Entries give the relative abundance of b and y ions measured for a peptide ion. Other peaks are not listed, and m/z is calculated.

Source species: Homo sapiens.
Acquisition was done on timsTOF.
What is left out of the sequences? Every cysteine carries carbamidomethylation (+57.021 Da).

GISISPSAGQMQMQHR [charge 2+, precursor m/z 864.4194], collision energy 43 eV
312.178	729	y2
371.229	549	b4
440.236	500	y3
458.261	899	b5
571.277	500	y4
642.346	939	b7
699.336	559	y5
830.376	969	y6
898.463	270	b10
1015.456	490	y8
1086.493	559	y9
1173.525	360	y10
1270.578	330	y11
1288.602	549	b13
1357.610	999	y12
1557.726	360	y14

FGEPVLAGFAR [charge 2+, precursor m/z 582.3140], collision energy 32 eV
205.097	233	b2
246.156	137	y2
334.140	310	b3
393.224	81	y3
431.193	191	b4
450.246	629	y4
521.283	522	y5
530.261	149	b5
634.367	999	y6
643.345	81	b6
714.382	222	b7
733.436	295	y7
771.404	181	b8
830.488	922	y8
959.531	133	y9
1016.552	201	y10

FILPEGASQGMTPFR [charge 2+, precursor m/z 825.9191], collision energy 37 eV
261.160	693	b2
374.244	472	b3
419.240	819	y3
520.288	231	y4
600.339	381	b5
657.361	311	b6
708.350	316	y6
728.398	216	b7
815.430	241	b8
836.408	311	y7
923.440	286	y8
943.488	196	b9
994.477	135	y9
1000.510	336	b10
1051.499	151	y10
1131.550	176	b11
1180.542	311	y11
1232.598	146	b12
1277.594	999	y12
1390.678	422	y13